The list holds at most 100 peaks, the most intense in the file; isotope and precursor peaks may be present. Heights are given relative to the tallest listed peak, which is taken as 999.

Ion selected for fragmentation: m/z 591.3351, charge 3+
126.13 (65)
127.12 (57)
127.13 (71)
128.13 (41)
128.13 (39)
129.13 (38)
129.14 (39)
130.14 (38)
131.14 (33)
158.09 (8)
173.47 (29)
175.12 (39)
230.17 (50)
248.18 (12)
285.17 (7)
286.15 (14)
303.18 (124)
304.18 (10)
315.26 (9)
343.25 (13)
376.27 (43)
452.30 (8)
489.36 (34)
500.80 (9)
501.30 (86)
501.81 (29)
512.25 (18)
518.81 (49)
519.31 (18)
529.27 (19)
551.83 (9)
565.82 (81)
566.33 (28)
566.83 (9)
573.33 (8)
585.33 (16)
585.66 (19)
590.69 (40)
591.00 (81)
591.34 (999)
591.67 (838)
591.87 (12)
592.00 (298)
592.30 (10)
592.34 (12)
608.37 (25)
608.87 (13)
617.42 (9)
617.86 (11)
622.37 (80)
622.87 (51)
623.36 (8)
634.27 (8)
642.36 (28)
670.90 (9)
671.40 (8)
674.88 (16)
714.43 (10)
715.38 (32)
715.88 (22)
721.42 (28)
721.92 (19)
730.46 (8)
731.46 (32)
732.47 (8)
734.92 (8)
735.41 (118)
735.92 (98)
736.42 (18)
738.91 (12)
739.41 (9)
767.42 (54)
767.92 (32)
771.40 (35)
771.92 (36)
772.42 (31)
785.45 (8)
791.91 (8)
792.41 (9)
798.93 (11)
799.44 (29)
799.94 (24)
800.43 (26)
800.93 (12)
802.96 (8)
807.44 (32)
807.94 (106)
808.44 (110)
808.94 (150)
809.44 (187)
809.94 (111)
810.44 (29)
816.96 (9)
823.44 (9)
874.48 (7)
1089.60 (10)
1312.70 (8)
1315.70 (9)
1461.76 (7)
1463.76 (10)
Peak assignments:
  175.12 y1
  303.18 y2
  529.27 y4
  642.36 y5
  771.40 y6
  715.38 y10 2+
  343.25 b1
  501.30 b5 2+
  565.82 b6 2+
  622.37 b7 2+
  670.90 b8 2+
  735.41 b9 2+
  799.44 b10 2+
  158.09 y1-NH3
  285.17 y2-H2O
  286.15 y2-NH3
  512.25 y4-NH3
  315.26 a1
  585.33 precursor-H2O 3+
  585.66 precursor-NH3 3+
  591.34 precursor 3+
  230.17 cleaved tag
  126.13 reporter
  127.12 reporter
  127.13 reporter
  128.13 reporter
  128.13 reporter
  129.13 reporter
  129.14 reporter
  130.14 reporter
  131.14 reporter
  304.18 y2 13C
  501.81 b5 2+ 13C
  566.33 b6 2+ 13C
  566.83 b6 2+ 13C2
  591.67 precursor 3+ 13C
  592.00 precursor 3+ 13C2
  592.34 precursor 3+ 13C3
  622.87 b7 2+ 13C
  671.40 b8 2+ 13C
  715.88 y10 2+ 13C
  735.92 b9 2+ 13C
  736.42 b9 2+ 13C2
  799.94 b10 2+ 13C
  800.43 b10 2+ 13C2
  800.93 b10 2+ 13C3
Best hit: (tmt)-LGEK(tmt)DELPEQR (99%)
Elemental formula: C71[13C]8H132N18[15N]2O25; Monoisotopic mass: 1770.9882 Da; Bond coverage: 7 of 10; Organism: Chaetomium thermophilum; Measured neutral mass: 1770.983 Da; Residues whose order the peaks leave open: G2-D5

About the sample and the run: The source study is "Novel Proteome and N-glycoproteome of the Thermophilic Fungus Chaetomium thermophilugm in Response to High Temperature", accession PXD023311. Species sampled: Thermochaetoides thermophila. The study asks how the thermophilic fungus Chaetomium thermophilum adapts to high temperature. Mycelia grown for 3 days at the minimum, optimum and maximum growth temperatures (30, 50 and 55 °C) were compared by TMT-labelled quantitative proteomics and HILIC-enriched N-glycoproteomics. Sample conditions: strain: CGMCC 3.17990; material: mycelium; medium: CCM medium; time: 3 days growth; temperature: 30, 50 and 55 °C mixed in one TMT set; fraction: 6. Proteins were subjected to digestion with trypsin. The mass spectrometer used was Q Exactive Plus, with HCD as the fragmentation method.